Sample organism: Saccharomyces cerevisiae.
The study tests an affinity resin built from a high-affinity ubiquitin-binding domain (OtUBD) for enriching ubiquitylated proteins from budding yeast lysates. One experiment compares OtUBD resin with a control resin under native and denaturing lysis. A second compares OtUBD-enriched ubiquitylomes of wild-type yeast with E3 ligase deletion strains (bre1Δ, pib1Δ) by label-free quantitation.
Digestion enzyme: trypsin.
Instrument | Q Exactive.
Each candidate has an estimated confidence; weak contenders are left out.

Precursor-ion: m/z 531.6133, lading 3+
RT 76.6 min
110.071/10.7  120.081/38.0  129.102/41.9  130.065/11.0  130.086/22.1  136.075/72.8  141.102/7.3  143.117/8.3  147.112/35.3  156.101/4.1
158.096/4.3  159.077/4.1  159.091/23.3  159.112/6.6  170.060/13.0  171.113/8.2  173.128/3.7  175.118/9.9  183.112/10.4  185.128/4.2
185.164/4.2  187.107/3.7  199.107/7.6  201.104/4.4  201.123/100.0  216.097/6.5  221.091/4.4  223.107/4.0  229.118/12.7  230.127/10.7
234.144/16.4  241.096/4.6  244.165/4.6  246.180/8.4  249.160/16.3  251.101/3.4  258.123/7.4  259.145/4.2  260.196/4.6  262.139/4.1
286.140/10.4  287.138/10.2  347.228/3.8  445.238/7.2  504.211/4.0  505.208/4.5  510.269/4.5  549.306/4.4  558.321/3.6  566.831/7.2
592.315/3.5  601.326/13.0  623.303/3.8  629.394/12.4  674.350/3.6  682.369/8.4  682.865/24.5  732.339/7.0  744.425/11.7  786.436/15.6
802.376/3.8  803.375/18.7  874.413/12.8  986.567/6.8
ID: DLYSQNKDLQQLK
Confidence: 99%
Modified residues: none; Formula: C69H113N19O24; Theoretical neutral mass: 1591.8206 Da; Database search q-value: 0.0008; Measured neutral mass: 1591.818 Da; Order taken from the database: D1-L2, S4-Q5, N6-K7, L9-Q11
Matched peaks:
- 201.123: a2
- 136.075: imm Y
- 129.102: y1-H2O
- 147.112: y1
- 682.865: y11²⁺
- 130.086: y1-NH3
- 601.326: y10²⁺
- 229.118: b2
- 629.394: y5
- 744.425: y6
- 986.567: y8
- 216.097: internal SQ
- 260.196: y2
- 549.306: y9-NH3²⁺
- 223.107: internal YS-CO
- 674.350: y11-NH3²⁺
- 592.315: y10-H2O²⁺
- 251.101: internal YS